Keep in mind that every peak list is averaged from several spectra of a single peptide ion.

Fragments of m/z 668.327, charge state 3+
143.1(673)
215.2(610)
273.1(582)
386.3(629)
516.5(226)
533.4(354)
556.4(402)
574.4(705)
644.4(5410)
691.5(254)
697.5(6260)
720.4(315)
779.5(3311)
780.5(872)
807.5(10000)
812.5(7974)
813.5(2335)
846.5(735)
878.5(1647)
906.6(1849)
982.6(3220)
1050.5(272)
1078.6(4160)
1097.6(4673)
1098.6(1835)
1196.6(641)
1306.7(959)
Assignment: RPFGDAYVDGLDFFLDR (prob. 0.90)
Formula: C93H131N23O27; Share of listed intensity explained: 92%
Peaks accounted for:
y5	697.5
y6	812.5
y8	982.6
y9	1097.6
y10	1196.6
b6	644.4
b7	807.5
b8	906.6
b10	1078.6
b12	1306.7
y2-NH3	273.1
y3-NH3	386.3
y4-NH3	533.4
b5-NH3	556.4
a7	779.5
a8	878.5
y6+i	813.5
y9+i	1098.6

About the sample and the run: This sample is of Zea mays origin. Fragmentation | HCD. Fragment m/z values are accurate only to about 0.5.